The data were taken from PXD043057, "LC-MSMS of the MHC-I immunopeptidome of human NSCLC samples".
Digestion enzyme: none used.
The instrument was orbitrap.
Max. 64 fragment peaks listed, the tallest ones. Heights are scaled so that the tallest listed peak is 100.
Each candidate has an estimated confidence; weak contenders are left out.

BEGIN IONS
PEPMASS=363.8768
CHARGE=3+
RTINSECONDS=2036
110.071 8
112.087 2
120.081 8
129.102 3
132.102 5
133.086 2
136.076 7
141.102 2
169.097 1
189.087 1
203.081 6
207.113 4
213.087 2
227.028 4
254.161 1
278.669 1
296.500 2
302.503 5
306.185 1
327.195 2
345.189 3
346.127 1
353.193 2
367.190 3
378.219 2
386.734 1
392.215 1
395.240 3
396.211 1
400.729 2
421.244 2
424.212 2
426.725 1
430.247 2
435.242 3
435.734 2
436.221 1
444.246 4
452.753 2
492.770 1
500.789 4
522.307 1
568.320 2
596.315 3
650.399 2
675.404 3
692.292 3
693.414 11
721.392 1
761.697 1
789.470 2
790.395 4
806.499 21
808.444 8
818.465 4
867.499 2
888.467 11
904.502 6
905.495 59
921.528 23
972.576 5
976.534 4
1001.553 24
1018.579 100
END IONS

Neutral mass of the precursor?
In daltons, 1088.609, from (m/z − 1.00728) × 3.

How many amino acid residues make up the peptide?
The peptide has 9 residues.

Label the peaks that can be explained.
{"112.087": "R-NH3 immonium", "120.081": "F immonium", "132.102": "y1", "141.102": "a2", "169.097": "b2", "213.087": "int. PD", "395.240": "y6-NH3 2+", "452.753": "y7-NH3 2+", "500.789": "y8-H2O 2+", "522.307": "y4", "568.320": "b5", "650.399": "y5", "789.470": "y6-NH3", "806.499": "y6", "904.502": "y7-NH3", "921.528": "y7", "1001.553": "y8-NH3", "1018.579": "y8"}

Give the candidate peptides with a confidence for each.
1) APDRKRFSL [0.99]

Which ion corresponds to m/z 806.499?
At m/z 806.499: y6, corresponding to the last 6 residues (RKRFSL), charge 1+.